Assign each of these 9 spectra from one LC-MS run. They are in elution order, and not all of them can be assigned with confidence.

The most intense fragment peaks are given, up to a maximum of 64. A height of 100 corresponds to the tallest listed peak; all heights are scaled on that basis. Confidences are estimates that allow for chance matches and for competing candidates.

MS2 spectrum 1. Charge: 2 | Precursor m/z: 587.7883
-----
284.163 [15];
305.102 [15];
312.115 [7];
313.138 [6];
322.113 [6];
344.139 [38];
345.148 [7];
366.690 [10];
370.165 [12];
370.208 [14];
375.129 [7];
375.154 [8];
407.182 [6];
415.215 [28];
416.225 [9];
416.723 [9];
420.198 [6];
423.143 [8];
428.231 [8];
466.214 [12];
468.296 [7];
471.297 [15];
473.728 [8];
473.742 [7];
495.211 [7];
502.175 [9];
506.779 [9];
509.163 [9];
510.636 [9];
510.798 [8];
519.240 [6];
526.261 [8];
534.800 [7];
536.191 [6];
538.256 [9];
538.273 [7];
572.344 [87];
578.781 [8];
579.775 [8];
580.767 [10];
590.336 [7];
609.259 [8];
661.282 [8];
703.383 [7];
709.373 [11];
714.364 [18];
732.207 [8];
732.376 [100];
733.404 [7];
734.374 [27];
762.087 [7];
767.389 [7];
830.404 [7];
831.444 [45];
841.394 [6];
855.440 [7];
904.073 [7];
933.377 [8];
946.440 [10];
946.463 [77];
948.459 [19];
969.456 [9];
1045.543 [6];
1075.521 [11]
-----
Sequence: VEDVC[Carbamidomethyl]TAKPR
Estimated confidence: 99%
Not ruled out: n/a
Mass error: -16.3 ppm; Intensity explained: 50%; Bond coverage: 6 of 9; Termini: one end was not made by the enzyme
Labelled peaks: b3 at 344.139, y6^2+ at 366.690, internal DVC[Carbamidomethyl] at 375.129, y7^2+ at 416.225, y7^2+ isotope at 416.723, y4 at 471.297, y8^2+ at 473.742, y9^2+ at 538.256, y5 at 572.344, prec-H2O^2+ at 578.781, y6-H2O at 714.364, y6 at 732.376, y7 at 831.444, y8 at 946.463, y9 at 1075.521

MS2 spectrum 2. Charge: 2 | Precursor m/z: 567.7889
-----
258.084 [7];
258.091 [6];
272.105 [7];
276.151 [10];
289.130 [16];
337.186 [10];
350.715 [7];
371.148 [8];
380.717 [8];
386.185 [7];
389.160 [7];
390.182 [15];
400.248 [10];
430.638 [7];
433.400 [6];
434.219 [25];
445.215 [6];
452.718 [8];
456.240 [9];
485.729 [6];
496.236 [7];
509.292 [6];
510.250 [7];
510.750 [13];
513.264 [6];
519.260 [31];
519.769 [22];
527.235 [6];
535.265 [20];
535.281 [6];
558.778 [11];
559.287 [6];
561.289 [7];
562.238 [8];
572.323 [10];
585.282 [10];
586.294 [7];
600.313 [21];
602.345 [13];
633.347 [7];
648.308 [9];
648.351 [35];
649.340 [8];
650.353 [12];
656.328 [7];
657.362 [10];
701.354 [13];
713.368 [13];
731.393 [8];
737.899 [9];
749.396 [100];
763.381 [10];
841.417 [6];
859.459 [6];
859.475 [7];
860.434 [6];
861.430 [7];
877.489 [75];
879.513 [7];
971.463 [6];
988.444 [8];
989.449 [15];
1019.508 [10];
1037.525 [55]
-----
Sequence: PC[Carbamidomethyl]KTLTSAEK
Estimated confidence: 99%
Not ruled out: n/a
Mass error: -10.4 ppm; Intensity explained: 58%; Bond coverage: 7 of 9; Termini: one end was not made by the enzyme
Labelled peaks: b2 at 258.091, y2 at 276.151, internal C[Carbamidomethyl]K at 289.130, b3 at 386.185, internal TSAE at 389.160, y4 at 434.219, b9-H2O^2+ at 485.729, y9-H2O^2+ at 510.250, y9-NH3^2+ at 510.750, y9^2+ at 519.260, y5 at 535.265, prec-H2O^2+ at 558.778, prec-NH3^2+ at 559.287, b5 at 600.313, y6 at 648.351, b6 at 701.354, y7-H2O at 731.393, y7 at 749.396, b8-H2O at 841.417, y8-H2O at 859.475, y8 at 877.489, y9-H2O at 1019.508, y9 at 1037.525

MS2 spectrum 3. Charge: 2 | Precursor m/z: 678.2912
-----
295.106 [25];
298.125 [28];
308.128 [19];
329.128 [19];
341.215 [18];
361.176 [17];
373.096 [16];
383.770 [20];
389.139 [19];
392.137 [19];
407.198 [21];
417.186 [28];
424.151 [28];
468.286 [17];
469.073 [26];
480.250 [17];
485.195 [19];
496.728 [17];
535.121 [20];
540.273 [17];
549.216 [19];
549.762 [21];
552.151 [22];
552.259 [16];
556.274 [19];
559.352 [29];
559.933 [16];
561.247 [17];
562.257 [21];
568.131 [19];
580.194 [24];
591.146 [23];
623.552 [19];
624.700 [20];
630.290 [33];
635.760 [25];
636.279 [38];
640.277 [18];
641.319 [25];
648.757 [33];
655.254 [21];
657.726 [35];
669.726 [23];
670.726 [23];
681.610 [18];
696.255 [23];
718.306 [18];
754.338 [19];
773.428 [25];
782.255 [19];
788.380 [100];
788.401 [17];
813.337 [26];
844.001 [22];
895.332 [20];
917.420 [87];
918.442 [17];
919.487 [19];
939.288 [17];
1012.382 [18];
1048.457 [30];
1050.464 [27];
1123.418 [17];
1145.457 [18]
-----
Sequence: SGYMEGAVEAGER
Estimated confidence: 90%
Not ruled out: n/a
Mass error: -10.7 ppm; Intensity explained: 17%; Bond coverage: 5 of 12; Termini: one end was not made by the enzyme
Labelled peaks: y3 at 361.176, b7 at 696.255, y8 at 788.380, y9 at 917.420, y10 at 1048.457

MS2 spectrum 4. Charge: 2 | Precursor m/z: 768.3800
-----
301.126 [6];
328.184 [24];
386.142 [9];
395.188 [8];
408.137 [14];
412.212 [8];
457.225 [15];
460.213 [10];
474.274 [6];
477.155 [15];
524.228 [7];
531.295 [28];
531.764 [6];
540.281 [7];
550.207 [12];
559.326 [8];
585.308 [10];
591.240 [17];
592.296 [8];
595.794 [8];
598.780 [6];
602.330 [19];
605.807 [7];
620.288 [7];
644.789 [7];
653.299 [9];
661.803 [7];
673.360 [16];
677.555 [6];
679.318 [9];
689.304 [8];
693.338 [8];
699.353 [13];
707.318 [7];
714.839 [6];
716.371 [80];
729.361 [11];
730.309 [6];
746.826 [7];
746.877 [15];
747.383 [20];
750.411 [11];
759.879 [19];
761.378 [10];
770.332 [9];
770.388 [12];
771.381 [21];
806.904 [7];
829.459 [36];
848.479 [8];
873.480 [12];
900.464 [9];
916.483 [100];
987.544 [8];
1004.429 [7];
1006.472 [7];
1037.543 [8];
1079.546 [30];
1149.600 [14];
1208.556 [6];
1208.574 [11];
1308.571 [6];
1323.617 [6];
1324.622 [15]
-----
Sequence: LVDEYSLNAGK[Carbamyl]QR
Estimated confidence: 90%
Not ruled out: n/a
Mass error: -18.6 ppm; Intensity explained: 54%; Bond coverage: 9 of 12
Labelled peaks: b3 at 328.184, internal DEY at 408.137, b4 at 457.225, y3 at 474.274, y4 at 531.295, y9-NH3^2+ at 531.764, y9^2+ at 540.281, y5-NH3 at 585.308, a5 at 592.296, y10-H2O^2+ at 595.794, y5 at 602.330, b5 at 620.288, y11-H2O^2+ at 653.299, b6-H2O at 689.304, y6-NH3 at 699.353, b6 at 707.318, y6 at 716.371, prec-NH3^2+ at 759.879, y7 at 829.459, y8 at 916.483, y9 at 1079.546, y10 at 1208.574, y11 at 1323.617

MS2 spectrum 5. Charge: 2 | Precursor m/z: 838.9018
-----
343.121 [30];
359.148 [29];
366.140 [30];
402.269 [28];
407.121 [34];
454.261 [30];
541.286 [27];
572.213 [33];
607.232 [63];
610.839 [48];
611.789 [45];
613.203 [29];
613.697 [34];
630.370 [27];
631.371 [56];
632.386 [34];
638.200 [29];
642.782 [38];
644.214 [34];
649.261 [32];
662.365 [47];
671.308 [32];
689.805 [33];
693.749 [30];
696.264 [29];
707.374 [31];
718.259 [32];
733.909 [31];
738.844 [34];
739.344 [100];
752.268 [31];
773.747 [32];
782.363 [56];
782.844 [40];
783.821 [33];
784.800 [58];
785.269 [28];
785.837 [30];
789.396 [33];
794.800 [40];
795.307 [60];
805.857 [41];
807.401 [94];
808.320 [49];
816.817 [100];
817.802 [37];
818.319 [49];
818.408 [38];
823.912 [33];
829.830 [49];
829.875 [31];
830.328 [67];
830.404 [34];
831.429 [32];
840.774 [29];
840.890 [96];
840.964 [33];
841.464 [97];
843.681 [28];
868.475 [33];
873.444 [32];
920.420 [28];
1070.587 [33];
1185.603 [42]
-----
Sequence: LSM[Oxidation]GSDPTNQIDALAK
Estimated confidence: 80%
Not ruled out: n/a
Labelled peaks: y4 at 402.269, b6 at 607.232, y6 at 630.370, y14^2+ at 738.844, y15^2+ at 782.363, prec-NH3^2+ at 830.404, y10 at 1070.587, y11 at 1185.603

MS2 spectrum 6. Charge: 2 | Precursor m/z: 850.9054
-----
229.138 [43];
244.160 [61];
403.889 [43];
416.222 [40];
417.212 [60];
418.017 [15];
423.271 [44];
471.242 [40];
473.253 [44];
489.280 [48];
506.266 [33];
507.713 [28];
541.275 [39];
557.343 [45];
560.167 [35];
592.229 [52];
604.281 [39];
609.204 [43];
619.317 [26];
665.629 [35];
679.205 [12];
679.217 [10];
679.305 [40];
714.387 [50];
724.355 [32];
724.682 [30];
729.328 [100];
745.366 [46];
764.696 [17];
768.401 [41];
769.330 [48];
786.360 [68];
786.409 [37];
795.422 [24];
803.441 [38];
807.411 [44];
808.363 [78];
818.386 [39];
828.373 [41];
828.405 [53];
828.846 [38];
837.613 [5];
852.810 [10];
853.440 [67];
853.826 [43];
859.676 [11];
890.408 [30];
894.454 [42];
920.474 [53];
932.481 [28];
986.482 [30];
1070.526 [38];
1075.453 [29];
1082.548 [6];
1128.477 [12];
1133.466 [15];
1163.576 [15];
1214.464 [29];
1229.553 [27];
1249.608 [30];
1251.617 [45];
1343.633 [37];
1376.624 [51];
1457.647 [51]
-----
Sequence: PNIFC[Carbamidomethyl]HFAQGIGDPK
Estimated confidence: 99%
Not ruled out: n/a
Mass error: -10.5 ppm; Intensity explained: 25%; Bond coverage: 7 of 14
Labelled peaks: y2 at 244.160, y4 at 416.222, internal FC[Carbamidomethyl]HF at 592.229, y7 at 714.387, b13^2+ at 729.328, y13^2+ at 745.366, y8-NH3 at 768.401, b6 at 769.330, y9 at 932.481, y11 at 1229.553, y12 at 1376.624, b13 at 1457.647

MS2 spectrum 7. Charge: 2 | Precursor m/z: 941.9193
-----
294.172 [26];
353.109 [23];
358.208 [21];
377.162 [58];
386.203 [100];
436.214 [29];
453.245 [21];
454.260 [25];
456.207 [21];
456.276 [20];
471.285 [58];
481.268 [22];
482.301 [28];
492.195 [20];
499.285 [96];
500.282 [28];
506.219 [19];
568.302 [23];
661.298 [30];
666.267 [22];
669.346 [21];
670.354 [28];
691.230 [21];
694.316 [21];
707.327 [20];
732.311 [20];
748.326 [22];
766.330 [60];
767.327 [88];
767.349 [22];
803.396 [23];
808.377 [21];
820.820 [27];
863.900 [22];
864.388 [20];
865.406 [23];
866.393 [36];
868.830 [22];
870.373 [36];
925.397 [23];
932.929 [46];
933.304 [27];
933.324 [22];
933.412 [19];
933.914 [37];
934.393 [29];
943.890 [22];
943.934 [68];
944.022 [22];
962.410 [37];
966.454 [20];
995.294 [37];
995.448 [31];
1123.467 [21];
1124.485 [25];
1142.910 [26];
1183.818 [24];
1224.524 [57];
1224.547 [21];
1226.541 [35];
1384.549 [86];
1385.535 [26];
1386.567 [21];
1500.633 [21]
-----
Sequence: SANLLC[Carbamidomethyl]TEEVNFQN[Deamidated]DK
Estimated confidence: 50%
Not ruled out: SANLLC[Carbamidomethyl]TEEVN[Deamidated]FQNDK (confidence 10%)
Labelled peaks, assuming the first: a4 at 358.208, y3 at 377.162, b4 at 386.203, b5-H2O at 481.268, b5 at 499.285, y6-H2O at 748.326, y6 at 766.330, y7 at 865.406, prec-H2O^2+ at 932.929, prec-NH3^2+ at 933.412, prec-NH3^2+ isotope at 933.914, y9 at 1123.467, y10 at 1224.547, y11 at 1384.549

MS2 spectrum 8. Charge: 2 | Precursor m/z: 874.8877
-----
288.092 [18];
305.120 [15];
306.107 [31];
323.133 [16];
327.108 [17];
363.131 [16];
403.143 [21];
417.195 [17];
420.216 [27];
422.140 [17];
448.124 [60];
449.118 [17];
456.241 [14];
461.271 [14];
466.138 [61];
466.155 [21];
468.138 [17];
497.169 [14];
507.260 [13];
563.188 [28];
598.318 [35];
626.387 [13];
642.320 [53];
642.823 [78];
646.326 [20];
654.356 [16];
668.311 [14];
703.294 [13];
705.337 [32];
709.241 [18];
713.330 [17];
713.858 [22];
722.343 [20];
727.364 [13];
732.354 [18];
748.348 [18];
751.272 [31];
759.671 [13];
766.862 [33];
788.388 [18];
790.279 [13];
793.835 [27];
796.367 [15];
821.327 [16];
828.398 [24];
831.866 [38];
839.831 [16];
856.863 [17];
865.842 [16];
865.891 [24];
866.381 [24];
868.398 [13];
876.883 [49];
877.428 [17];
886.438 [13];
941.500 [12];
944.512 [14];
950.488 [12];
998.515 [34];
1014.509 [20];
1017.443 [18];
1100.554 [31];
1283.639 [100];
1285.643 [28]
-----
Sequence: SMSC[Carbamidomethyl]PSTGLTEDILTH
Estimated confidence: 99%
Not ruled out: n/a
Mass error: -8.5 ppm; Intensity explained: 44%; Bond coverage: 8 of 15; Termini: one end was not made by the enzyme
Labelled peaks: b3 at 306.107, b4-H2O at 448.124, internal PSTGL at 456.241, b4 at 466.138, b5 at 563.188, y5 at 598.318, y12^2+ at 642.320, y12^2+ isotope at 642.823, y13-H2O^2+ at 713.330, y13^2+ at 722.343, y6 at 727.364, b7 at 751.272, b8-H2O at 790.279, y7 at 828.398, prec-H2O^2+ at 865.891, prec-NH3^2+ at 866.381, y8 at 941.500, y9 at 998.515, y12 at 1283.639

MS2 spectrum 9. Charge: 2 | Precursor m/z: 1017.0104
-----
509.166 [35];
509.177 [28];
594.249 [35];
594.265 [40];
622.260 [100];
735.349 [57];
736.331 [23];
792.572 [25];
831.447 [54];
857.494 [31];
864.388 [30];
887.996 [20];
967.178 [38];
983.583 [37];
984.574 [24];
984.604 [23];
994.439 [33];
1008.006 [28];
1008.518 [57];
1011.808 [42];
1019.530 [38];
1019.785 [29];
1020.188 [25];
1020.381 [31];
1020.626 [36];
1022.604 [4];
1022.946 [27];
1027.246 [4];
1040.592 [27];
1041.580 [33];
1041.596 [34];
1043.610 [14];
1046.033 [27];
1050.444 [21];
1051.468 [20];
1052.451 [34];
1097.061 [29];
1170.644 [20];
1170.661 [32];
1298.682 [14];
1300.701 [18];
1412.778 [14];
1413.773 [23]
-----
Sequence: C[Pyro-carbamidomethyl]DLHLLEEGPPVTTVLTR
Estimated confidence: 40%
Not ruled out: n/a
Labelled peaks: b4 at 509.177, a5 at 594.265, b5 at 622.260, b6 at 735.349, y15^2+ at 831.447, b7 at 864.388, y16^2+ at 887.996, y9 at 983.583, prec-H2O^2+ at 1008.006, prec-NH3^2+ at 1008.518, y10-H2O at 1022.604, y10 at 1040.592, y10 isotope at 1041.596, b9 at 1050.444, y12 at 1298.682

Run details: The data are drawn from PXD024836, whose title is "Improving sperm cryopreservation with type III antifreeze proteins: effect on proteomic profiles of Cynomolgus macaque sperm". Recorded for this sample: organism: Macaca fascicularis; material: sperm. Protease used: trypsin. The instrument used was timsTOF Pro.